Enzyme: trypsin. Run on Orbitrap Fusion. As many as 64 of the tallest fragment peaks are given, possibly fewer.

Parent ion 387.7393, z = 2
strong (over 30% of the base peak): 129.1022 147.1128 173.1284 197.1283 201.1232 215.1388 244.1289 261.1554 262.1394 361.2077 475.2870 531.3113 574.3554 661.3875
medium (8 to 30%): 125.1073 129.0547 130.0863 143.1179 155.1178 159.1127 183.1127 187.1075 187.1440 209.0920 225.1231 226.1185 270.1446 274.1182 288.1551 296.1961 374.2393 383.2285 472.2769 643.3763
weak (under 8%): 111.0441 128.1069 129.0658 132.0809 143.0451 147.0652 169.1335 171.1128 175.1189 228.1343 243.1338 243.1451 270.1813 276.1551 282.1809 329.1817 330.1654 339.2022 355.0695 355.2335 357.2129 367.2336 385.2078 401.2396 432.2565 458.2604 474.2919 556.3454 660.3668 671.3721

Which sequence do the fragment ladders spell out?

The precursor's neutral mass is 773.464 Da, given m/z 387.7393 and charge 2+.

y series, read from the C-terminus, beginning at water plus a proton (19.018):
y1 147.1128: +128.0950 = K
y2 261.1554: +114.0426 = N
y3 374.2393: +113.0839 = L/I
y4 475.2870: +101.0477 = T
y5 574.3554: +99.0684 = V
y6 661.3875: +87.0321 = S
MH+ exceeds the last y ion by 113.08, corresponding to L/I

Series: b; read from: N-terminus; start: a proton (1.007):
b2 201.1232: +200.1159 = tentatively L/I + S, or T + V, order unknown
b4 401.2396: +200.1164 = tentatively L/I + S, or T + V, order unknown
Step from the last b ion to MH+ less water: 355.22 = residues not identified by this step

The matching peptide is LSVTLNK; 773.465 Da is its calculated mass. Caveat: nothing in these steps tells L from I.

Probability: 99%
Assigned peaks: 147.1128 [y1+]; 261.1554 [y2+]; 374.2393 [y3+]; 475.2870 [y4+]; 574.3554 [y5+]; 661.3875 [y6+]; 201.1232 [b2+]; 401.2396 [b4+]; 129.1022 [y1-H2O+]; 130.0863 [y1-NH3+]; 243.1451 [y2-H2O+]; 244.1289 [y2-NH3+]; 357.2129 [y3-NH3+]; 458.2604 [y4-NH3+]; 556.3454 [y5-H2O+]; 643.3763 [y6-H2O+]; 183.1127 [b2-H2O+]; 282.1809 [b3-H2O+]; 383.2285 [b4-H2O+]; 173.1284 [a2+]; 159.1127 [int(SV-CO)]; 187.1075 [int(SV)]; 187.1440 [int(TL-CO)]; 197.1283 [int(TL-H2O)]; 215.1388 [int(TL)]; 228.1343 [int(LN)]; 270.1446 [int(SVT-H2O)]; 288.1551 [int(SVT)]; 329.1817 [int(TLN)]